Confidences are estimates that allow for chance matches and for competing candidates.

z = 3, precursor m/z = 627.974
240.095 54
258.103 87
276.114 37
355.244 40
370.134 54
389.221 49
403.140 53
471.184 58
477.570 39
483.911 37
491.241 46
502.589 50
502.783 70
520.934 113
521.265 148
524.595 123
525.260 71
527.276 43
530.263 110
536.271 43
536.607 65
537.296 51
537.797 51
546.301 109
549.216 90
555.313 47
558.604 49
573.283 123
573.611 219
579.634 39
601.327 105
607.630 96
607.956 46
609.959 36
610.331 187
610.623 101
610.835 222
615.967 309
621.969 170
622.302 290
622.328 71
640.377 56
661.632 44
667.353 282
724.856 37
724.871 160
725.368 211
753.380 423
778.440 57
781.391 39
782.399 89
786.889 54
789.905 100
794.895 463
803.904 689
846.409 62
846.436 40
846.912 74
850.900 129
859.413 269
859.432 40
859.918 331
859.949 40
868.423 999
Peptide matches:
  RVVVGEHNLSQNDGTEQ - 99%
Calculated monoisotopic mass: 1880.8977 Da; Backbone bonds with an ion: 11 of 16; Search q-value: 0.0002; Precursor neutral mass: 1880.900 Da
Matched peaks: {"b16^2": 868.423, "b15^2": 803.904, "b15-H2O^2": 794.895, "b14^2": 753.380, "b16-NH3^2": 859.918, "p-NH3^3": 622.302, "b12^2": 667.353, "b16-H2O^2": 859.413, "b11^2 iso1": 610.835, "b13^2 iso1": 725.368, "b11^2": 610.331, "p-H2O^3": 621.969, "b13^2": 724.871, "b10^2": 546.301, "b11-H2O^2": 601.327, "y5": 549.216, "b9^2": 502.783, "b6": 640.377, "b10-NH3^2": 537.797, "b10-H2O^2": 537.296, "b7^2": 389.221, "b3": 355.244, "y2": 276.114}

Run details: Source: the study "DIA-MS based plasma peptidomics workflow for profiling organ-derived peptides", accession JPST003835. The specimen is from Mus musculus. Sample details: material: pancreas; extract: endogenous peptide extract. Digestion protocol: none (no protease). The instrument was timsTOF HT.